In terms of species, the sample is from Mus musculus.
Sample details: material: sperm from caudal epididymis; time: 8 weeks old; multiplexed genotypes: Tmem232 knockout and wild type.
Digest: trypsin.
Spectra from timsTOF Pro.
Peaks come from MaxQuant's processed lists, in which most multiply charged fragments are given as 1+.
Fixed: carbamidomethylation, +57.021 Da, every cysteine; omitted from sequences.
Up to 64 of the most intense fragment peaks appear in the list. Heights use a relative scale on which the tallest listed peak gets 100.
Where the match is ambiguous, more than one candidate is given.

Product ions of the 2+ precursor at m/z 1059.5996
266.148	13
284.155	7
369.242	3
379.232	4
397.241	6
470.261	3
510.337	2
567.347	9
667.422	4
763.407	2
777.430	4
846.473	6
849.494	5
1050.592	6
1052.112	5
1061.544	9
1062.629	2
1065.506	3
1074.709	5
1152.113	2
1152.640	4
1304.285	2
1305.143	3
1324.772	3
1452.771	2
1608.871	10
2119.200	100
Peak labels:
y8	846.473
y14	1452.771
y16 +GV	1608.871
b3 +[+26.0157]-VAS	284.155
b4 +L	397.241
b5 +I	510.337
b6 +G	567.347
b3-H2O	266.148
b4-H2O	379.232
precursor-H2O(2+)	1050.592
Best match: [+26.0157]-VASLIGVEGGHLIDSSLGVLR (prob. 0.35)